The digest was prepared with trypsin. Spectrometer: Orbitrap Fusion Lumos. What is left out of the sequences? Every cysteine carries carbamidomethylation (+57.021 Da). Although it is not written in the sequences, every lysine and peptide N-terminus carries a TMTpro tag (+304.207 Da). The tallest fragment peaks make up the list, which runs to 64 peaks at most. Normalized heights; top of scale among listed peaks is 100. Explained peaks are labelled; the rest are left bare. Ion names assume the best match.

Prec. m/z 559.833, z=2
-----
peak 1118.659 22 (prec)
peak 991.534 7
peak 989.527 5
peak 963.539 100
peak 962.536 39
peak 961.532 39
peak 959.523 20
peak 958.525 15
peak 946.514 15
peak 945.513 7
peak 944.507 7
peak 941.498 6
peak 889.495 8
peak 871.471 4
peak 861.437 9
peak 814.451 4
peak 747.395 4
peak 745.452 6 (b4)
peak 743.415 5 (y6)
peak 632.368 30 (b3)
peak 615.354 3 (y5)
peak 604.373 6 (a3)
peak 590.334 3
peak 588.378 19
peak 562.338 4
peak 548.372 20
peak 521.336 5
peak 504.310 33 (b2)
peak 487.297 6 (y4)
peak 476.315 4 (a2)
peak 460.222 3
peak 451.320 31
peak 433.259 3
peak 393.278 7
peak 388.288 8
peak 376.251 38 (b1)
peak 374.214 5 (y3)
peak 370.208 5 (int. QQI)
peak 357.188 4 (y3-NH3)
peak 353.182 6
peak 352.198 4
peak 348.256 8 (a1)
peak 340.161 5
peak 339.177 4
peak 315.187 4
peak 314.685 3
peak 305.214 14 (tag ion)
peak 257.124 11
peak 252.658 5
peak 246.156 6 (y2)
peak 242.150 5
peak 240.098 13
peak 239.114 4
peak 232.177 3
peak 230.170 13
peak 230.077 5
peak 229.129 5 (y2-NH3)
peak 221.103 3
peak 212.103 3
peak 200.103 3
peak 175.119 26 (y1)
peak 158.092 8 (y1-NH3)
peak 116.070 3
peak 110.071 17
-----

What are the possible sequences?
AQQIQAR (confident, 99%)

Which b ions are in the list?
b1, b2, b3 and b4.

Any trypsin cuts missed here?
Count: 0.

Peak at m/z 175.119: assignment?
The peak at m/z 175.119 comes from y1, that is, the last residue (R), charge 1+.

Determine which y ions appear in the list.
y1, y2, y3, y4, y5 and y6.